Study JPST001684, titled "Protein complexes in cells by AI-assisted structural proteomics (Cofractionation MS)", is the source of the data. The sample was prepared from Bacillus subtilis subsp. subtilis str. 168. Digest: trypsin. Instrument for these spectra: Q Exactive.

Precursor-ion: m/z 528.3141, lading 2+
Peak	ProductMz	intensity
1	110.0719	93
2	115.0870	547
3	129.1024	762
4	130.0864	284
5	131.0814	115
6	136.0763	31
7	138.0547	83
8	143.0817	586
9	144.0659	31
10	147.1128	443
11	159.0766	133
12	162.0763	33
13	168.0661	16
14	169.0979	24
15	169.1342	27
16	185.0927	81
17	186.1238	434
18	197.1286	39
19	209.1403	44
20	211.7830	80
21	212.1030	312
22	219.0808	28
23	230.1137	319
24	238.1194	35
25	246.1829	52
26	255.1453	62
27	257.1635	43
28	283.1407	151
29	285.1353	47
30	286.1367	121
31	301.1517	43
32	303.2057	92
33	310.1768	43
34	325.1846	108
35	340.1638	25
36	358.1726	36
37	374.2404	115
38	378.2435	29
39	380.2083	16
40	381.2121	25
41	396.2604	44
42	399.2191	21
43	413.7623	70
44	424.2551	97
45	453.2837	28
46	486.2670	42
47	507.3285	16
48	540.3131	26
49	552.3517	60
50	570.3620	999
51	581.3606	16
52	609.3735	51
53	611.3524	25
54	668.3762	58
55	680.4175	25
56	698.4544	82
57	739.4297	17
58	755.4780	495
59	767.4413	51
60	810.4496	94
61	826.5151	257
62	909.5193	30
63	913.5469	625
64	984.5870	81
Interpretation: AASAGKPVAGVK
Match confidence: 99%
Modifications: none
Chemical formula: C46H82N14O14
Precursor error: +0.1 ppm
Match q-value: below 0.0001
Source protein: Putative acyl--CoA ligase YdaB (ydaB, P96575)
Residues: 323-334
Protein's organism: Bacillus subtilis
Neutral mass: 1054.614 Da
Stretches of unproven order: P7-V8
Annotation: a2 115.09, y1-18 129.10, y1-17 130.09, internal AS-28 131.08, b2 143.08, y1 147.11, internal AS 159.08, internal PV-28 169.13, internal GK 186.12, internal PV 197.13, b3-18 212.10, b3 230.11, y2 246.18, internal AGK 257.16, b4-18 283.14, b4 301.15, y3 303.21, internal PVAG 325.18, b5-18 340.16, b5 358.17, y4 374.24, y8^2+ 378.24, internal KPVA 396.26, y9^2+ 413.76, internal PVAGV 424.26, b6 486.27, y6 570.36, y7 698.45, y8 755.48, b10 810.45, y9 826.52, b11 909.52, y10 913.55, y11 984.59